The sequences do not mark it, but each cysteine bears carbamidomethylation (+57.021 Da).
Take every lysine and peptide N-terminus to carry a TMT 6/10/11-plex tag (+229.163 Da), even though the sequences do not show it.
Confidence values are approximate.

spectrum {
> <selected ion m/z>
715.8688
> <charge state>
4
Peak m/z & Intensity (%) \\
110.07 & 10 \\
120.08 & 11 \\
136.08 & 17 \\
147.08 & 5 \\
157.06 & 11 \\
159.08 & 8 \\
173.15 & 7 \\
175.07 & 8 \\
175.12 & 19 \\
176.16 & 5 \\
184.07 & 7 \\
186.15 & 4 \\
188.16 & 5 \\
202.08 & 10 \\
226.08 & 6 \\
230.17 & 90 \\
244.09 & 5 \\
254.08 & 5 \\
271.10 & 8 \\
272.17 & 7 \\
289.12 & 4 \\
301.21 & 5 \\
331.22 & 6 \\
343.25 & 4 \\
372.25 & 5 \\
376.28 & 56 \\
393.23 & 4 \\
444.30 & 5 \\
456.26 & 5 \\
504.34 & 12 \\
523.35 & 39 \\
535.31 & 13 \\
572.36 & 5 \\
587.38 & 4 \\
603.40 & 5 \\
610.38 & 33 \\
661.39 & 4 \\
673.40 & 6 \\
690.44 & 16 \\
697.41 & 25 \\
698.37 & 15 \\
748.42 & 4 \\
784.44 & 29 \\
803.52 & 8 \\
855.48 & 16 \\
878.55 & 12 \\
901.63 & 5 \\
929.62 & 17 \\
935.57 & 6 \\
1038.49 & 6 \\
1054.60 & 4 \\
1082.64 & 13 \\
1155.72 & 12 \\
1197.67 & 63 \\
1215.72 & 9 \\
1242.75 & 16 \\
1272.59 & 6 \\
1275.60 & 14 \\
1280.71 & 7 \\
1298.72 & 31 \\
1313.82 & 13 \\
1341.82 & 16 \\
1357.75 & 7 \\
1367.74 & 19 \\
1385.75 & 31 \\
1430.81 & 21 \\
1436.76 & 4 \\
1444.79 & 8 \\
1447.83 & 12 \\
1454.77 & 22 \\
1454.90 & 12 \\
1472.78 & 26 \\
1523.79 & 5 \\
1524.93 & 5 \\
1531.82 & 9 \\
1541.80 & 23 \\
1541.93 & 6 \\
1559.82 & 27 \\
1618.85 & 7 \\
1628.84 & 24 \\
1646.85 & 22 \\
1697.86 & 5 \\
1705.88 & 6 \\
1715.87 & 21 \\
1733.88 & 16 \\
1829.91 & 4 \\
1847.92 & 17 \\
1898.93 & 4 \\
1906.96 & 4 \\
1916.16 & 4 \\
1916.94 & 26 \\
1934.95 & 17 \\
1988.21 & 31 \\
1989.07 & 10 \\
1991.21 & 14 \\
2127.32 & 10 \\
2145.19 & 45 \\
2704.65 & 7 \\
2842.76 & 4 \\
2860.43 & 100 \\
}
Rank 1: SGFKGFDTSSSSSNSAASSSFK (confidence 99%)
Mods: only the fixed ones | Elemental formula: C115[13C]12H197N28[15N]3O43 | Calculated mass: 2859.4495 Da | Intensity explained: 57% | Bond coverage: 18 of 21 | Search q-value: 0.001 | Organism: Homo sapiens | Neutral mass: 2859.446 Da | Order taken from the database: S1-K4
Marked peaks:
- 120.08: immonium F
- 147.08: int SS-CO
- 157.06: int SS-H2O
- 159.08: int SA
- 175.07: int SS
- 184.07: int SN-H2O
- 202.08: int SN
- 230.17: intact tag
- 271.10: int SSN-H2O
- 289.12: int SSN
- 376.28: y1
- 523.35: y2
- 610.38: y3
- 697.41: y4
- 784.44: y5
- 855.48: y6
- 878.55: b4
- 935.57: b5
- 1082.64: b6
- 1197.67: b7
- 1280.71: b8-H2O
- 1298.72: b8
- 1357.75: a9
- 1367.74: b9-H2O
- 1385.75: b9
- 1444.79: a10
- 1454.77: b10-H2O
- 1472.78: b10
- 1531.82: a11
- 1541.80: b11-H2O
- 1559.82: b11
- 1618.85: a12
- 1628.84: b12-H2O
- 1646.85: b12
- 1705.88: a13
- 1715.87: b13-H2O
- 1733.88: b13
- 1829.91: b14-H2O
- 1847.92: b14
- 1906.96: a15
- 1916.94: b15-H2O
- 1934.95: b15

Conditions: In terms of species, the sample is from Homo sapiens. Recorded for this sample: strain: iPSC line with NKX2-1 GFP and SFTPC tdTomato reporters; material: iPSC-derived alveolar epithelial type 2 cells; genotype: doxycycline-inducible KRAS G12D in AAVS1; extract: whole proteome; tmt mix: doxycycline vs vehicle. Proteins were proteolysed with trypsin. Instrument for these spectra: Q Exactive HF-X. Fragment peaks have been charge-reduced to 1+ wherever their charge could be determined.